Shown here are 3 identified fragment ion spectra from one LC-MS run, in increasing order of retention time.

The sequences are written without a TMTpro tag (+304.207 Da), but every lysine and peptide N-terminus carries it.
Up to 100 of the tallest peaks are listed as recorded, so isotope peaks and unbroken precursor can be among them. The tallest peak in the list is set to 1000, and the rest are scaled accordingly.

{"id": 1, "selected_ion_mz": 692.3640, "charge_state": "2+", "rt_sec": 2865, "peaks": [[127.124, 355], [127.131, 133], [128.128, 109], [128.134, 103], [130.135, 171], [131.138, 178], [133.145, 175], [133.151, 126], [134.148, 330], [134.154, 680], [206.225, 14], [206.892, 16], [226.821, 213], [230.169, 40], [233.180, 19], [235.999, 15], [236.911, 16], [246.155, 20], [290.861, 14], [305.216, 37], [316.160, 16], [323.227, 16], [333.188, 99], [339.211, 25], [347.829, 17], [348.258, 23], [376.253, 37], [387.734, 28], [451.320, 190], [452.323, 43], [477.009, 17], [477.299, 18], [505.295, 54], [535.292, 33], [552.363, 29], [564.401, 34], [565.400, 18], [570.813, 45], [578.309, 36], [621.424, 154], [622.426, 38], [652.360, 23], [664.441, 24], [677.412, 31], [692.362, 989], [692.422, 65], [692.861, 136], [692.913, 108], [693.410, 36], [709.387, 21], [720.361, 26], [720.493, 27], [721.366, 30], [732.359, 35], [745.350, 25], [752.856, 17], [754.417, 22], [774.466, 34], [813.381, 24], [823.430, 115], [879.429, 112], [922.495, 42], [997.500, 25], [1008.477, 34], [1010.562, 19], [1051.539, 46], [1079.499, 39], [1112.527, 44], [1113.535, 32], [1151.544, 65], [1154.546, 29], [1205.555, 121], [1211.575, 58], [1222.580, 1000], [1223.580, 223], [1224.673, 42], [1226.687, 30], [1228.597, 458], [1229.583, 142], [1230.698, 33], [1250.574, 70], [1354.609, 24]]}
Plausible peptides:
1) AEFGNVESAR (very strong, 99%)
PTMs: only the fixed ones; Precursor error: +1.4 ppm; Bonds covered: 8 of 9; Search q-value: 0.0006; Taxon: Bdellovibrio bacteriovorus
Assignments: 246.155 (y2), 333.188 (y3), 732.359 (y7), 879.429 (y8), 1008.477 (y9), 376.253 (b1), 505.295 (b2), 652.360 (b3), 709.387 (b4), 823.430 (b5), 922.495 (b6), 1051.539 (b7), 316.160 (y3-NH3), 348.258 (a1), 477.299 (a2), 692.362 (parent++), 305.216 (whole tag), 127.124 (tag reporter), 127.131 (tag reporter), 128.128 (tag reporter), 128.134 (tag reporter), 130.135 (tag reporter), 131.138 (tag reporter), 133.145 (tag reporter), 133.151 (tag reporter), 134.148 (tag reporter), 134.154 (tag reporter), 692.861 (parent++ iso1)

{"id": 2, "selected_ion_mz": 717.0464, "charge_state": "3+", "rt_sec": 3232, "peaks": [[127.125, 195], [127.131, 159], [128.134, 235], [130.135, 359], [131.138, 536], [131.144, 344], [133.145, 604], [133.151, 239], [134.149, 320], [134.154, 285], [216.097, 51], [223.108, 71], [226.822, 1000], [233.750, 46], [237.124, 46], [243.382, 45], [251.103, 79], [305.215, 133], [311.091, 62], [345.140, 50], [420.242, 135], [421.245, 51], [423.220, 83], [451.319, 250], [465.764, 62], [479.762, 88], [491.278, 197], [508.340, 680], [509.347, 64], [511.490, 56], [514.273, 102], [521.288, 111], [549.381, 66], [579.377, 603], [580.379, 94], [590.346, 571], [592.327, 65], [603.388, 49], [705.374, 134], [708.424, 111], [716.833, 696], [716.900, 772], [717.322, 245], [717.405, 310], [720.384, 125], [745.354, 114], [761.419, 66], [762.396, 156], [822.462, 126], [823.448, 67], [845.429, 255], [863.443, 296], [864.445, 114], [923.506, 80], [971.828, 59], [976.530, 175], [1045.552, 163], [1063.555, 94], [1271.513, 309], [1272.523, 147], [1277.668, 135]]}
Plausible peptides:
1) DAVN[Deamidated]GTISYTNEAGK (very strong, 99%)
PTMs: deamidation on N4; Precursor error: -1.0 ppm; Bonds covered: 14 of 14; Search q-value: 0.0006
Assignments: 451.319 (y1), 508.340 (y2), 579.377 (y3), 708.424 (y4), 822.462 (y5), 923.506 (y6), 420.242 (b1), 491.278 (b2), 590.346 (b3), 705.374 (b4), 762.396 (b5), 863.443 (b6), 976.530 (b7), 1063.555 (b8), 845.429 (b6-H2O), 1045.552 (b8-H2O), 216.097 (int. TN), 223.108 (int. SY-CO), 251.103 (int. SY), 345.140 (int. TNE), 305.215 (whole tag), 127.125 (tag reporter), 127.131 (tag reporter), 128.134 (tag reporter), 130.135 (tag reporter), 131.138 (tag reporter), 131.144 (tag reporter), 133.145 (tag reporter), 133.151 (tag reporter), 134.149 (tag reporter), 134.154 (tag reporter), 421.245 (b1 iso1), 509.347 (y2 iso1), 580.379 (y3 iso1), 864.445 (b6 iso1)

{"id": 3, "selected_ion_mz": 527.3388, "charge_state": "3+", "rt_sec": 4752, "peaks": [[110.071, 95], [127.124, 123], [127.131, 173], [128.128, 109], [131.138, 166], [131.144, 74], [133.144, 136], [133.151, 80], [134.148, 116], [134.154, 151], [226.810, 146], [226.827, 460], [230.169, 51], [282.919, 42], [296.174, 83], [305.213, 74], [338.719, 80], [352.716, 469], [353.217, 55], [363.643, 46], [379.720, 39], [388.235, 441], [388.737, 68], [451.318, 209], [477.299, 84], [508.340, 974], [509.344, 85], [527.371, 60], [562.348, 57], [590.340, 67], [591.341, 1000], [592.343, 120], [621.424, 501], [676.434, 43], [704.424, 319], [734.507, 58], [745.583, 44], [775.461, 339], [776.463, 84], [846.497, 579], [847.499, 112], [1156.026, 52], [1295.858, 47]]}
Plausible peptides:
1) TANIAAIIGK (very strong, 99%)
PTMs: only the fixed ones; Precursor error: -0.5 ppm; Bonds covered: 8 of 9; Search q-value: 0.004; Taxon: Bdellovibrio bacteriovorus
Assignments: 451.318 (y1), 508.340 (y2), 621.424 (y3), 734.507 (y4), 477.299 (b2), 591.341 (b3), 704.424 (b4), 775.461 (b5), 846.497 (b6), 676.434 (a4), 305.213 (whole tag), 127.124 (tag reporter), 127.131 (tag reporter), 128.128 (tag reporter), 131.138 (tag reporter), 131.144 (tag reporter), 133.144 (tag reporter), 133.151 (tag reporter), 134.148 (tag reporter), 134.154 (tag reporter), 509.344 (y2 iso1), 592.343 (b3 iso1), 776.463 (b5 iso1), 847.499 (b6 iso1)

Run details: Digestion enzyme: trypsin. Analysis was carried out on Orbitrap Fusion Lumos.